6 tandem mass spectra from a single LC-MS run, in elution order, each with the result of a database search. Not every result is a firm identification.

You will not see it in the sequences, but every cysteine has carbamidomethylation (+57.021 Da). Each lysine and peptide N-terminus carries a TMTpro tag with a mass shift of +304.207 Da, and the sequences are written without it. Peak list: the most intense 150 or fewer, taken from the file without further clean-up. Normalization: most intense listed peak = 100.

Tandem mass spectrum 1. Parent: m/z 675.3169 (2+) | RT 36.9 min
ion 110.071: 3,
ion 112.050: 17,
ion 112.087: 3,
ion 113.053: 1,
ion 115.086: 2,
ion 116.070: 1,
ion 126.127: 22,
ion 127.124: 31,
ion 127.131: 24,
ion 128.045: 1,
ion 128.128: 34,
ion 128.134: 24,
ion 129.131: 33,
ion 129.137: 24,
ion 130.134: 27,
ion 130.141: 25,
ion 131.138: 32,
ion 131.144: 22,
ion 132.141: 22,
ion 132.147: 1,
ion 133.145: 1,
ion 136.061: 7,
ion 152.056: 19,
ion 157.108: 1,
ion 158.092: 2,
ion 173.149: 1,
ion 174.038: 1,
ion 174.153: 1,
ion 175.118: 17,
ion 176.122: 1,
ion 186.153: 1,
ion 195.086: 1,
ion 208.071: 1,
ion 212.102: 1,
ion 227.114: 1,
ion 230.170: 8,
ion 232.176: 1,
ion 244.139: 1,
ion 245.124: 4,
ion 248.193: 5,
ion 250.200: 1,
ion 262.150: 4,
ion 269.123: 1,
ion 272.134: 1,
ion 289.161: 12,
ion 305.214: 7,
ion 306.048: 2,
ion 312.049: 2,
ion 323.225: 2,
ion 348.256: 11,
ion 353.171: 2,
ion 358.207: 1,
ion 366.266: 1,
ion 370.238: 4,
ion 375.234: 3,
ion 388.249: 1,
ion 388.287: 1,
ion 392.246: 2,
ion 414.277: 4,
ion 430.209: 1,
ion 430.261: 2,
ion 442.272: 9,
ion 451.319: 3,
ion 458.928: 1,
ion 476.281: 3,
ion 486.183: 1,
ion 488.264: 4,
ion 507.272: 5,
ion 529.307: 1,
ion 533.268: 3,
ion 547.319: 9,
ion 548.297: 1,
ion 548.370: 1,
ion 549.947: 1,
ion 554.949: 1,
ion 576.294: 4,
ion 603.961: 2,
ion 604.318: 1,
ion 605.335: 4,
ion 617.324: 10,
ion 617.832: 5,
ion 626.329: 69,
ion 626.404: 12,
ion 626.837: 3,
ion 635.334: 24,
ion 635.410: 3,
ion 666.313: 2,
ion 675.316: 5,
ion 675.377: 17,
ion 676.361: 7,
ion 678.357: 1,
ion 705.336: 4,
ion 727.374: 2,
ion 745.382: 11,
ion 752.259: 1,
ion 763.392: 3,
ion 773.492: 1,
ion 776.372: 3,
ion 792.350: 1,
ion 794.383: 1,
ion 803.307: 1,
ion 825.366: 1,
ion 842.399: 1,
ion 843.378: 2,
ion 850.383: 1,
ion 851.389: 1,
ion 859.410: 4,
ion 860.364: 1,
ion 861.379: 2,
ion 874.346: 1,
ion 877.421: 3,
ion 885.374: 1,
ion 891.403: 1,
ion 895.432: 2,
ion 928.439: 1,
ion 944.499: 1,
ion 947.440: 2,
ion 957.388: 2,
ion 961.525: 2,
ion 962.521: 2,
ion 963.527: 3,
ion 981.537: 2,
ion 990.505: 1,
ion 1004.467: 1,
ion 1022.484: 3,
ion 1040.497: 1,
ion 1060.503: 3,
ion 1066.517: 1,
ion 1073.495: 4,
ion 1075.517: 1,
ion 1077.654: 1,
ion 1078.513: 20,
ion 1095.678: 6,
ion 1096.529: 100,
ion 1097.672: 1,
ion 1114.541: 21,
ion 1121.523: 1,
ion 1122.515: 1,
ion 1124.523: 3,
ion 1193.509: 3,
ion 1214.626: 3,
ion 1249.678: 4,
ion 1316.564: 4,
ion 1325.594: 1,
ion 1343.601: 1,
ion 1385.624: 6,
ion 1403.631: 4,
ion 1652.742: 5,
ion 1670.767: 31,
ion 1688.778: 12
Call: SDS(ph)EATISR, very high
Calculated monoisotopic mass: 1348.6196 Da
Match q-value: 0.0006
Identified fragments:
175.12 y1
262.15 y2
375.23 y3
476.28 y4
547.32 y5
392.25 b1
507.27 b2
803.31 b4
874.35 b5
157.11 y1-H2O
158.09 y1-NH3
244.14 y2-H2O
245.12 y2-NH3
358.21 y3-NH3
529.31 y5-H2O
745.38 y7-H3PO4
576.29 b3-H3PO4
705.34 b4-H3PO4
776.37 b5-H3PO4
877.42 b6-H3PO4
957.39 b6-H2O
990.51 b7-H3PO4
626.33 precursor-H3PO4^2+
666.31 precursor-H2O^2+
675.32 precursor^2+
112.09 immonium R-NH3
305.21 intact tag
126.13 tag reporter
127.12 tag reporter
127.13 tag reporter
128.13 tag reporter
128.13 tag reporter
129.13 tag reporter
129.14 tag reporter
130.13 tag reporter
130.14 tag reporter
131.14 tag reporter
131.14 tag reporter
132.14 tag reporter
132.15 tag reporter
133.15 tag reporter
176.12 y1 isotope

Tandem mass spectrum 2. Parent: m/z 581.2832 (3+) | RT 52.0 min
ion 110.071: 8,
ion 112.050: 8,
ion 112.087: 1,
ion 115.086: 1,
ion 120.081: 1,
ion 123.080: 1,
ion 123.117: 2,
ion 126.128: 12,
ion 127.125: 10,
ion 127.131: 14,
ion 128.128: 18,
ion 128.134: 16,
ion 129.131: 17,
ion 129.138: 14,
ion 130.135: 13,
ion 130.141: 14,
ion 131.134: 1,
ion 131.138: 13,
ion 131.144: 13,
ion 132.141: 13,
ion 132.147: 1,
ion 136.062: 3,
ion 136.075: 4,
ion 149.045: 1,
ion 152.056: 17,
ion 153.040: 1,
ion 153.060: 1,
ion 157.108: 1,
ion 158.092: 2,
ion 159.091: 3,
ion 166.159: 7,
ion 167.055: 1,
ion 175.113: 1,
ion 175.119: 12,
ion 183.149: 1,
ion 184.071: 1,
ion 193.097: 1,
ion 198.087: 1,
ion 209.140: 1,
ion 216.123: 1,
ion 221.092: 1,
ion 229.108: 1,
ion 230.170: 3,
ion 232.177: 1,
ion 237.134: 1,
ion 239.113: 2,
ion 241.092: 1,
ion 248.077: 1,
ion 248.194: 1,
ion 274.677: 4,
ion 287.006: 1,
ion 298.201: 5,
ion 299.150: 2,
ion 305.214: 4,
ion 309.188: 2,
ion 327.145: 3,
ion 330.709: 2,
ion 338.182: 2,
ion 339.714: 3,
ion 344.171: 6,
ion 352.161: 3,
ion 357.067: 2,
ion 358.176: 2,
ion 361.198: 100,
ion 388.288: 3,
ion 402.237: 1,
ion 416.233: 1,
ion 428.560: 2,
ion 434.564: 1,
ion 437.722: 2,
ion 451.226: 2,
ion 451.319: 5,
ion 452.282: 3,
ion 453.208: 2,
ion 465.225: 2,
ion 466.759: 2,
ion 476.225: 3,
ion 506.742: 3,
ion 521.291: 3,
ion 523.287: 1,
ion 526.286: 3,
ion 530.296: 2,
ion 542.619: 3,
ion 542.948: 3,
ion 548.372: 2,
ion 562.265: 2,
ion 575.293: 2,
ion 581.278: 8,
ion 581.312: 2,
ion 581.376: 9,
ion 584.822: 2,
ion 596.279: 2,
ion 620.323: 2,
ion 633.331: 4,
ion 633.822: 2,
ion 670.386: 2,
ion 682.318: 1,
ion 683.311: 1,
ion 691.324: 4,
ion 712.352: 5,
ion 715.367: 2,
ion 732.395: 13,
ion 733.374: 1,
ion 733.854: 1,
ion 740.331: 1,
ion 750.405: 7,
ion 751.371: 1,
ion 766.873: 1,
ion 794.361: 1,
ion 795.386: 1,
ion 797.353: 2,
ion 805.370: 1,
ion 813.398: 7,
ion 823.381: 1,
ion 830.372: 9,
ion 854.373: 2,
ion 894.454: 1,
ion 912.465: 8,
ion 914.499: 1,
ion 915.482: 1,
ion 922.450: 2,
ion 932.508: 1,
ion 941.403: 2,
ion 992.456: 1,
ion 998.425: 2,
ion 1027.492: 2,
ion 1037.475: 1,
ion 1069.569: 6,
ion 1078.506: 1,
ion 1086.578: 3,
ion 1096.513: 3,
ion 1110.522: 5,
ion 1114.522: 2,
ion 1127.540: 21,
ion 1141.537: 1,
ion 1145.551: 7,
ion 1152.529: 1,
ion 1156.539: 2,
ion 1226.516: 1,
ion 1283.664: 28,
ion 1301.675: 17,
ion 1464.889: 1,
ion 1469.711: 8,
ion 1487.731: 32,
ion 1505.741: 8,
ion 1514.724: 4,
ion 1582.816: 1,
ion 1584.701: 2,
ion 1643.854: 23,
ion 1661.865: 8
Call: S(ph)RSDVTHVDWR, low; or SRS(ph)DVTHVDWR, low
Identified fragments for the first candidate:
175.12 y1
361.20 y2
476.23 y3
575.29 y4
712.35 y5
813.40 y6
912.47 y7
1027.49 y8
1114.52 y9
358.18 b3^2+
830.37 b4
465.23 b5^2+
691.32 b9^2+
157.11 y1-H2O
158.09 y1-NH3
344.17 y2-NH3
795.39 y6-H2O
894.45 y7-H2O
1096.51 y9-H2O
309.19 b3-H3PO4^2+
732.40 b4-H3PO4
416.23 b5-H3PO4^2+
932.51 b6-H3PO4
466.76 b6-H3PO4^2+
506.74 b6-H2O^2+
1069.57 b7-H3PO4
584.82 b8-H3PO4^2+
1283.66 b9-H3PO4
682.32 b9-H2O^2+
581.28 precursor^3+
209.14 internal HV-CO
237.13 internal HV
239.11 internal TH
338.18 internal VTH
352.16 internal HVD
453.21 internal DVTH
110.07 immonium H
112.09 immonium R-NH3
159.09 immonium W
305.21 intact tag
126.13 tag reporter
127.13 tag reporter
127.13 tag reporter
128.13 tag reporter
128.13 tag reporter
129.13 tag reporter
129.14 tag reporter
130.14 tag reporter
130.14 tag reporter
131.13 tag reporter
131.14 tag reporter
131.14 tag reporter
132.14 tag reporter
132.15 tag reporter

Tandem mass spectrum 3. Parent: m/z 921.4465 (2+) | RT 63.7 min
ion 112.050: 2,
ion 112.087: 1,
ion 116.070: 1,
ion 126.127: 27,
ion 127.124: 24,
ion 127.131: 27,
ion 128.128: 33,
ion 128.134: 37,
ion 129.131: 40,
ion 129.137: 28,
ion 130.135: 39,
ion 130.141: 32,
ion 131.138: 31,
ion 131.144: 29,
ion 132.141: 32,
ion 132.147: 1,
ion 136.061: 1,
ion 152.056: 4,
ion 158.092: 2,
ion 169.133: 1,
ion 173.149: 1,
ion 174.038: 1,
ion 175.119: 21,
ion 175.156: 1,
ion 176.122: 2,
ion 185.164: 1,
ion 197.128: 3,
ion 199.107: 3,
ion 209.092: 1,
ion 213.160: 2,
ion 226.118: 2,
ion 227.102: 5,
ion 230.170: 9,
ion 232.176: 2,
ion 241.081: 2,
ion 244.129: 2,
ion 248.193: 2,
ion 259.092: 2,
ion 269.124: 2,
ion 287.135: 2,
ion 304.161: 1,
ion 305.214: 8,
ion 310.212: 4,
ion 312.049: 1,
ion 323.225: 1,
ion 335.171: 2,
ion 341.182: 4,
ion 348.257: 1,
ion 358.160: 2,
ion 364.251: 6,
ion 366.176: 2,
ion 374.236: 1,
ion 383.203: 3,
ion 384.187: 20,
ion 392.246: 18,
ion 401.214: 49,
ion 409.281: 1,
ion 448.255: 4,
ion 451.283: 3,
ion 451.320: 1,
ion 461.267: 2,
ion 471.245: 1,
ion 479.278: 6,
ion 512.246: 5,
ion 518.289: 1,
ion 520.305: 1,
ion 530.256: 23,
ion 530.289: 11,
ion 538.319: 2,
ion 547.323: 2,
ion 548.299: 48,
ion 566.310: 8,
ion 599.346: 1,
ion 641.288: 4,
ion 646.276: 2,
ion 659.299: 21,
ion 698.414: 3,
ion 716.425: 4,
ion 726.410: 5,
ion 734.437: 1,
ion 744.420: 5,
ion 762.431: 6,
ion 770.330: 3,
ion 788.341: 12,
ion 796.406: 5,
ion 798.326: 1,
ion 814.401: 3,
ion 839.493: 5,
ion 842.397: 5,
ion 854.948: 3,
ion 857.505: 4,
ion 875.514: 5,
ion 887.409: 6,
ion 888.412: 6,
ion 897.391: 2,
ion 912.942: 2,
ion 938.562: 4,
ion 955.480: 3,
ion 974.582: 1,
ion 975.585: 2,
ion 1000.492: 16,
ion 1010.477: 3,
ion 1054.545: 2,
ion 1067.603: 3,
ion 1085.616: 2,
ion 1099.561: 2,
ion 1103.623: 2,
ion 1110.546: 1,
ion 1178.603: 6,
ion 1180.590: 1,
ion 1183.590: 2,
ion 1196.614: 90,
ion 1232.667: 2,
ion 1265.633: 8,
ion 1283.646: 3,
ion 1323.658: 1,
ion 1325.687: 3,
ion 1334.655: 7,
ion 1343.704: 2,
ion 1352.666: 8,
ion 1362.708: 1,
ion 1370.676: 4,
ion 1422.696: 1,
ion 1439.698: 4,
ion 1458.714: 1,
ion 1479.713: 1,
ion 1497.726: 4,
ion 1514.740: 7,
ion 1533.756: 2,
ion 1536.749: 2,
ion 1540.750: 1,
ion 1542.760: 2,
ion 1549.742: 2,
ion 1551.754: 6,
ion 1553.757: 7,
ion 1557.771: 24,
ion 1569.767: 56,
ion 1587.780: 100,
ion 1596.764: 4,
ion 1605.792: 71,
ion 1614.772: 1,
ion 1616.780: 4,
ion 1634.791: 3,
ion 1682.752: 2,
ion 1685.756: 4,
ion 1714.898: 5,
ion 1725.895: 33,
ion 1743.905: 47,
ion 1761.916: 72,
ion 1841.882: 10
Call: SSS(ph)PVLVEEEPER, very high
Calculated monoisotopic mass: 1840.8780 Da
Identified fragments:
175.12 y1
304.16 y2
401.21 y3
530.26 y4
659.30 y5
788.34 y6
887.41 y7
1000.49 y8
1099.56 y9
1196.61 y10
392.25 b1
479.28 b2
646.28 b3
842.40 b5
955.48 b6
1054.55 b7
1183.59 b8
158.09 y1-NH3
287.14 y2-NH3
383.20 y3-H2O
384.19 y3-NH3
512.25 y4-H2O
641.29 y5-H2O
770.33 y6-H2O
1178.60 y10-H2O
1265.63 y11-H3PO4
1352.67 y12-H3PO4
461.27 b2-H2O
548.30 b3-H3PO4
744.42 b5-H3PO4
857.51 b6-H3PO4
1085.62 b8-H3PO4
1343.70 b10-H3PO4
364.25 a1
451.28 a2
814.40 a5
1841.88 precursor
169.13 internal PV-CO
185.16 internal VL-CO
197.13 internal PV
199.11 internal EP-CO
209.09 internal EP-H2O
213.16 internal VL
227.10 internal EP
241.08 internal EE-H2O
259.09 internal EE
310.21 internal PVL
358.16 internal VEE
409.28 internal PVLV
471.25 internal LVEE
538.32 internal PVLVE
112.09 immonium R-NH3
305.21 intact tag
126.13 tag reporter
127.12 tag reporter
127.13 tag reporter
128.13 tag reporter
128.13 tag reporter
129.13 tag reporter
129.14 tag reporter
130.14 tag reporter
130.14 tag reporter
131.14 tag reporter
131.14 tag reporter
132.14 tag reporter
132.15 tag reporter
176.12 y1 isotope
888.41 y7 isotope

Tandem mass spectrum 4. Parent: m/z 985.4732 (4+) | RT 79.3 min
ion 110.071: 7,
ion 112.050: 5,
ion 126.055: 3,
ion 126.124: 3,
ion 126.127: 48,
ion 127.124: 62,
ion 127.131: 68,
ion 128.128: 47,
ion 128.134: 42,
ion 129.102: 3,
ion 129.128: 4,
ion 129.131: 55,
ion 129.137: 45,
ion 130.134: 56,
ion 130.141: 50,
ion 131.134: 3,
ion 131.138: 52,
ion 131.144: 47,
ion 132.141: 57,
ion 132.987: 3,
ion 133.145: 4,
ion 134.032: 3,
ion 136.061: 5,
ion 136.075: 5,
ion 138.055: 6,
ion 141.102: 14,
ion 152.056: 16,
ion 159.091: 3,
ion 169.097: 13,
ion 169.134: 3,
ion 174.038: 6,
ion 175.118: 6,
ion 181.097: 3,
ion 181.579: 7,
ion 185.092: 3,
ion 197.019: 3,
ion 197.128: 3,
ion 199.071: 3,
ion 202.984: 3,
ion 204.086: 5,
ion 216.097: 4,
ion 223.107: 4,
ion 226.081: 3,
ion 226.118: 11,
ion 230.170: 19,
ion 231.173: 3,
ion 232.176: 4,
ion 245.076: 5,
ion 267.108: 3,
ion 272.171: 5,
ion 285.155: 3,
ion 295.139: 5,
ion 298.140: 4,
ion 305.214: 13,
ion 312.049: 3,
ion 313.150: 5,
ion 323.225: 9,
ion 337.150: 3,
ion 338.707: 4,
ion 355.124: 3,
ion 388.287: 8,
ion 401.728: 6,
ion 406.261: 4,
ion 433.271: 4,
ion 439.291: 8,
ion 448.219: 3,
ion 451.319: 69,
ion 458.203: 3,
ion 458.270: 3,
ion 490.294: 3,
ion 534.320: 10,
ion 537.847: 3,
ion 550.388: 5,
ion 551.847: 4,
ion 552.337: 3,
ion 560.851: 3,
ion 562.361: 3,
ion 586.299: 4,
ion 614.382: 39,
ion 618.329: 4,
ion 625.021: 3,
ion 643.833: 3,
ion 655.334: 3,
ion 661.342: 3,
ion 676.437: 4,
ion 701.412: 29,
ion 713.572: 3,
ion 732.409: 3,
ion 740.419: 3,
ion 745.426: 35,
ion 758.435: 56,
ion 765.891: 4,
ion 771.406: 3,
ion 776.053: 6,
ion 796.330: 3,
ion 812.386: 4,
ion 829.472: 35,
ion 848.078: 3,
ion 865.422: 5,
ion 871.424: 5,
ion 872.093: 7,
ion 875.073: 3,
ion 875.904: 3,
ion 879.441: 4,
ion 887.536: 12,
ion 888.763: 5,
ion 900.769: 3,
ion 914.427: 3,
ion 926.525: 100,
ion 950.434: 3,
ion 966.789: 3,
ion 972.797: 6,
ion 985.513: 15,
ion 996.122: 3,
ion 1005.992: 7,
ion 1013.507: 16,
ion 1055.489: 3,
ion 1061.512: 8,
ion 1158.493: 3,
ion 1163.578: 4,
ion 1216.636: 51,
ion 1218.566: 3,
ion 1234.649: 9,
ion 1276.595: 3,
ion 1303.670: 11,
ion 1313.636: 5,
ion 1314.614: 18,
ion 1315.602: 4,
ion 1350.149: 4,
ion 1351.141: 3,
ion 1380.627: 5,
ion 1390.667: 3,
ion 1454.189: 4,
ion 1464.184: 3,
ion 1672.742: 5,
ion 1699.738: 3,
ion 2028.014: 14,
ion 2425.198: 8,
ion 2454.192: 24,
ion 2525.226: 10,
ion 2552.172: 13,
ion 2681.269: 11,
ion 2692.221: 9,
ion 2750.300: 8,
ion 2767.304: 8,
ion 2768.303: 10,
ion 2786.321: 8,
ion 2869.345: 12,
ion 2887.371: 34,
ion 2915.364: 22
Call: TRNS(ph)GIWDSPELDRNPAEEASSSEPAGSYK, very high
Calculated monoisotopic mass: 3937.8617 Da
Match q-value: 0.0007
Identified fragments:
451.32 y1
614.38 y2
701.41 y3
758.44 y4
829.47 y5
926.53 y6
406.26 b1
562.36 b2
338.71 b3^2+
1013.51 b6
1314.61 b8
2552.17 b19
1276.60 b19^2+
875.07 b20^3+
740.42 y4-H2O
745.43 b4-H3PO4
401.73 b5-H3PO4^2+
458.27 b6-H3PO4^2+
1216.64 b8-H3PO4
1303.67 b9-H3PO4
879.44 b13-H3PO4^2+
2028.01 b15-H3PO4
2454.19 b19-H3PO4
2525.23 b20-H3PO4
2692.22 b21-H2O
1350.15 b22-H3PO4^2+
2786.32 b23-H3PO4
2915.36 b24-H3PO4
985.51 a6
141.10 internal PA-CO
169.10 internal PA
185.09 internal SP
216.10 internal AGS
226.12 internal PAG
298.14 internal PAE
313.15 internal PAGS
136.08 immonium Y
159.09 immonium W
305.21 intact tag
126.12 tag reporter
126.13 tag reporter
127.12 tag reporter
127.13 tag reporter
128.13 tag reporter
128.13 tag reporter
129.13 tag reporter
129.13 tag reporter
129.14 tag reporter
130.13 tag reporter
130.14 tag reporter
131.13 tag reporter
131.14 tag reporter
131.14 tag reporter
132.14 tag reporter
133.15 tag reporter

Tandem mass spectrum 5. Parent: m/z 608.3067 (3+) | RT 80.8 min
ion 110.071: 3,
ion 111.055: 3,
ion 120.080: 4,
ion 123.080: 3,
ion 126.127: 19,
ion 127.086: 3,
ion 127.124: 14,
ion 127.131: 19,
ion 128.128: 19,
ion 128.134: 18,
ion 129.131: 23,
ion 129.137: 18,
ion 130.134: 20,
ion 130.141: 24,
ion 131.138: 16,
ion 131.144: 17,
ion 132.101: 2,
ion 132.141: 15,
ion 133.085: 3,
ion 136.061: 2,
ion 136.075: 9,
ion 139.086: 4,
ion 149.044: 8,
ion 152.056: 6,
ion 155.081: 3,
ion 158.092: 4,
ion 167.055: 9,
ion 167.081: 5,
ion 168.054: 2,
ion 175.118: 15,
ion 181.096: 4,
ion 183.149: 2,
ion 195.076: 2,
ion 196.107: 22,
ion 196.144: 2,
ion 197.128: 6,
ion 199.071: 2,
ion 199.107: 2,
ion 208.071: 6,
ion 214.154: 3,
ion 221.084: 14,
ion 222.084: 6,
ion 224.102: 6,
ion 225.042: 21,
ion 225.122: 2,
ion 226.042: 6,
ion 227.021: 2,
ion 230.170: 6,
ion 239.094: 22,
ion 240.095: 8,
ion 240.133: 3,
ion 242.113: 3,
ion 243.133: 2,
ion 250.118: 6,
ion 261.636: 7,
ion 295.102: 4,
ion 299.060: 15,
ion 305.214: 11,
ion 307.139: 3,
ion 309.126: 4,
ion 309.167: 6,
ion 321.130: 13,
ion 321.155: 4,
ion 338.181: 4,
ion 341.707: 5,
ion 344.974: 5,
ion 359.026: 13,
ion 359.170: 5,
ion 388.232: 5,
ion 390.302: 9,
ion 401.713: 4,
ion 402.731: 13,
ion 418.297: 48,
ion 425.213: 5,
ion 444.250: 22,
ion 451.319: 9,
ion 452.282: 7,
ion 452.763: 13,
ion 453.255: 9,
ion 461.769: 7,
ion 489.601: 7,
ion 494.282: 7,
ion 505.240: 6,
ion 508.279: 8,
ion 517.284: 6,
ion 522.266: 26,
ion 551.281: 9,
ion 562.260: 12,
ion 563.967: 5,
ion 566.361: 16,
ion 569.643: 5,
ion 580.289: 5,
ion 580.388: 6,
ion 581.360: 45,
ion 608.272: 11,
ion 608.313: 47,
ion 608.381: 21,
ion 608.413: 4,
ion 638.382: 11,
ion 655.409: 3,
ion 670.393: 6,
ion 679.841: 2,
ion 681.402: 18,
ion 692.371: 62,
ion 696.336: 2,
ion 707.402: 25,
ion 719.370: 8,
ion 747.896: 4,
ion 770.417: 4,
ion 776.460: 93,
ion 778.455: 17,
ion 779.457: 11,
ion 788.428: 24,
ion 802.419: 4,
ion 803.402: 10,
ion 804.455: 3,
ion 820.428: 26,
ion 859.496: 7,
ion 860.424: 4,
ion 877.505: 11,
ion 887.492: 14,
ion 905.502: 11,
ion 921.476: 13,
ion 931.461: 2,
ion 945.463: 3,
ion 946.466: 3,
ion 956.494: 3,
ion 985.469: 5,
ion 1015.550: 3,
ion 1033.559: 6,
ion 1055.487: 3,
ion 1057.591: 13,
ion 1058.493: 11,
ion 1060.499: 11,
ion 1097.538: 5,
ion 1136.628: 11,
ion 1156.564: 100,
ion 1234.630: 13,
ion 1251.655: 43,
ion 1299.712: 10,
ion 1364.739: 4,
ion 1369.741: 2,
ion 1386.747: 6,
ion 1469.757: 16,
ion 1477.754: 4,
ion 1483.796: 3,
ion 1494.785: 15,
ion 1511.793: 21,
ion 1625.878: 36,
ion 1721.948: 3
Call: LYGS(ph)PTQIGPSYR, very high
Calculated monoisotopic mass: 1821.8987 Da
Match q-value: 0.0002
Identified fragments:
175.12 y1
338.18 y2
425.21 y3
522.27 y4
261.64 y4^2+
692.37 y6
820.43 y7
921.48 y8
418.30 b1
581.36 b2
638.38 b3
158.09 y1-NH3
321.16 y2-NH3
505.24 y4-NH3
562.26 y5-NH3
802.42 y7-H2O
803.40 y7-NH3
401.71 y7-H2O^2+
707.40 b4-H3PO4
804.46 b5-H3PO4
905.50 b6-H3PO4
985.47 b6-H2O
1033.56 b7-H3PO4
390.30 a1
224.10 internal GPS-H2O
242.11 internal GPS
136.08 immonium Y
305.21 intact tag
126.13 tag reporter
127.12 tag reporter
127.13 tag reporter
128.13 tag reporter
128.13 tag reporter
129.13 tag reporter
129.14 tag reporter
130.13 tag reporter
130.14 tag reporter
131.14 tag reporter
131.14 tag reporter
132.14 tag reporter

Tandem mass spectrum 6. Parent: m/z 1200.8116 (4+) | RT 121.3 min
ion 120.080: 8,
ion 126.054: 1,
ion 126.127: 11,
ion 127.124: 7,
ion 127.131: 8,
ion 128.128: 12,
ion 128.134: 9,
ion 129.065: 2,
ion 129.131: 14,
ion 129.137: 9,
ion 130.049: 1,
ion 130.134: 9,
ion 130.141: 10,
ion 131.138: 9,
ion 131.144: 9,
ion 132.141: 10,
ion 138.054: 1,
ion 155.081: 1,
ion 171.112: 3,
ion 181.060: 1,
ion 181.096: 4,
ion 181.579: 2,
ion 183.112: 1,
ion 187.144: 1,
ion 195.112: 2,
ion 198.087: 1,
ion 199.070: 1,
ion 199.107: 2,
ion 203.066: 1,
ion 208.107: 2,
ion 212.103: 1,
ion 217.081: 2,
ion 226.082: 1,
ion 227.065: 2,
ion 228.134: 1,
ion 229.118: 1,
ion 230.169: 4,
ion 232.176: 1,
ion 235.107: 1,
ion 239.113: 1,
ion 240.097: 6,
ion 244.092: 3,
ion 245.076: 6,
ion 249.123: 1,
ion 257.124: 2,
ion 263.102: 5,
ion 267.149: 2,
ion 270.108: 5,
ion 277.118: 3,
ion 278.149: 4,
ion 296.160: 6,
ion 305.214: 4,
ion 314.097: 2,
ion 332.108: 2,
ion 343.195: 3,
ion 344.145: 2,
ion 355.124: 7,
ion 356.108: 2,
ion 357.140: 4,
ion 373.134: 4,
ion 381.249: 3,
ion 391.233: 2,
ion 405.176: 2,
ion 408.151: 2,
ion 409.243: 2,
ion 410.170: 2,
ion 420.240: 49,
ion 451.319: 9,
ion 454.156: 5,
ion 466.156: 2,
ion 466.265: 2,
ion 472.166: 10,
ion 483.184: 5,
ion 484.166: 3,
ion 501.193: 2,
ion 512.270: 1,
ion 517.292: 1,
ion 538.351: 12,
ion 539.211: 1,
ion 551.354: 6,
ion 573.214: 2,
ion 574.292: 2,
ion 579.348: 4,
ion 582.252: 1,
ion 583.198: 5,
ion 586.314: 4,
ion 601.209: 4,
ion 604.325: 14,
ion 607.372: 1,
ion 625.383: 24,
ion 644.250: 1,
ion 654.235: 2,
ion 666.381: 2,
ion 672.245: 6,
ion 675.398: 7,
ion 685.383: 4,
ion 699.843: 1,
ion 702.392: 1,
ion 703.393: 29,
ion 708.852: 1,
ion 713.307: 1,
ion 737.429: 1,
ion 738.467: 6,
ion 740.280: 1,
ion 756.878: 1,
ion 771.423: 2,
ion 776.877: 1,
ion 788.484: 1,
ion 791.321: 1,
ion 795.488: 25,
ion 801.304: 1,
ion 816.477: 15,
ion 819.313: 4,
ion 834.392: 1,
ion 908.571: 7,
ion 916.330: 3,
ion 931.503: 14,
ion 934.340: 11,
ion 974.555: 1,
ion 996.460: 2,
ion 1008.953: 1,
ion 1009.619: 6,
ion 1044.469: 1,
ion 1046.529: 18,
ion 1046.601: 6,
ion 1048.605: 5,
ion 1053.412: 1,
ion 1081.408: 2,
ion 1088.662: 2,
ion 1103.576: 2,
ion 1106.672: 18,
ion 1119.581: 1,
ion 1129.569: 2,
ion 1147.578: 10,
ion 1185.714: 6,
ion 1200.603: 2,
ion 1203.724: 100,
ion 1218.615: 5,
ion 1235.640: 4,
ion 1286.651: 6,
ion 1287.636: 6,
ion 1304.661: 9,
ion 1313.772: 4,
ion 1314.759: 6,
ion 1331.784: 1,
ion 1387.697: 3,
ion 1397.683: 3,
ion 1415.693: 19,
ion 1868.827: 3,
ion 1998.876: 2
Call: DPSVLDDTAS(ph)QPGDSDEAFDFFEQQDEVQPPTLGLSSK, high; or DPSVLDDTASQPGDS(ph)DEAFDFFEQQDEVQPPTLGLSSK, very low
Calculated monoisotopic mass: 4799.2148 Da
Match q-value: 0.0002
Identified fragments for the first candidate:
451.32 y1
538.35 y2
625.38 y3
738.47 y4
795.49 y5
908.57 y6
1009.62 y7
1106.67 y8
1203.72 y9
1331.78 y10
420.24 b1
517.29 b2
604.33 b3
703.39 b4
816.48 b5
931.50 b6
1046.53 b7
1147.58 b8
1218.62 b9
607.37 y3-H2O
1088.66 y8-H2O
1185.71 y9-H2O
1313.77 y10-H2O
1314.76 y10-NH3
1868.83 y31-H2O^2+
586.31 b3-H2O
685.38 b4-H2O
1129.57 b8-H2O
1287.64 b10-H3PO4
1415.69 b11-H3PO4
675.40 a4
788.48 a5
1119.58 a8
155.08 internal PG
171.11 internal LG
181.10 internal PT-H2O
195.11 internal PP
199.07 internal DT-H2O
199.11 internal PT
203.07 internal DS
217.08 internal DT
227.07 internal DE-H2O
228.13 internal VQ
229.12 internal LD
235.11 internal FD-CO
244.09 internal QD
245.08 internal DE
249.12 internal FE-CO
257.12 internal QQ
263.10 internal FD
270.11 internal PGD
277.12 internal FE
278.15 internal PPT-H2O
296.16 internal PPT
314.10 internal DDT-H2O
332.11 internal DDT
344.15 internal LDD
355.12 internal QDE-H2O
357.14 internal PGDS
373.13 internal QDE
405.18 internal FEQ
409.24 internal PPTL
410.17 internal FDF
466.27 internal PPTLG
472.17 internal PGDSD
501.19 internal EQQD
512.27 internal PSVLD
539.21 internal DFFE
579.35 internal PPTLGL
601.21 internal PGDSDE
120.08 immonium F
305.21 intact tag
126.13 tag reporter
127.12 tag reporter
127.13 tag reporter
128.13 tag reporter
128.13 tag reporter
129.13 tag reporter
129.14 tag reporter
130.13 tag reporter
130.14 tag reporter
131.14 tag reporter
131.14 tag reporter
132.14 tag reporter

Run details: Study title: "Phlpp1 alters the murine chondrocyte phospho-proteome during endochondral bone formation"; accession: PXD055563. Sample: Mus musculus. Experimental condition: material: chondrocytes; extract: phosphopeptide enriched (Fe-NTA); fraction: 01. enzyme=trypsin. Analysis was carried out on Orbitrap Fusion Lumos.